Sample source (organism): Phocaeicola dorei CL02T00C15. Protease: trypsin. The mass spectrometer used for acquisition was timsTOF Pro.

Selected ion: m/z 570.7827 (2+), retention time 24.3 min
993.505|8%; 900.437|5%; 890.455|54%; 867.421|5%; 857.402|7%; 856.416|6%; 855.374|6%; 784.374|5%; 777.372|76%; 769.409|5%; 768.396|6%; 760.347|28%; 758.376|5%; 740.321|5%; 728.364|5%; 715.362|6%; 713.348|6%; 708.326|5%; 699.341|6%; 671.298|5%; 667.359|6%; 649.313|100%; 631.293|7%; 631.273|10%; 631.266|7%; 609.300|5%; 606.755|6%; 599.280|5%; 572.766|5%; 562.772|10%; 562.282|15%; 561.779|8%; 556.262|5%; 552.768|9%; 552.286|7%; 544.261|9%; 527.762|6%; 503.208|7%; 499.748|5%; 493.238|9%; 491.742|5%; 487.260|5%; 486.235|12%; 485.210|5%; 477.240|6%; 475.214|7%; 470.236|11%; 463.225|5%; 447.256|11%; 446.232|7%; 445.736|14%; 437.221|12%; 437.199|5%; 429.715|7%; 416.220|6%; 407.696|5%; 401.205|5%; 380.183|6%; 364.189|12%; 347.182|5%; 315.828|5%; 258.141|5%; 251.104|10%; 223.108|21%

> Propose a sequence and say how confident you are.
SYLQSDSNVK
Reliability: high
Alternative assignments: none

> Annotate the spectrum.
649.313 -> y6+; 777.372 -> y7+; 890.455 -> y8+; 760.347 -> y7-NH3+; 223.108 -> a2+; 562.282 -> y5+; 445.736 -> y8++; 437.221 -> y8-NH3++; 364.189 -> b3+; 447.256 -> y4+; 251.104 -> b2+; 561.779 -> parent-H2O++; 475.214 -> b4-NH3+; 380.183 -> y7-H2O++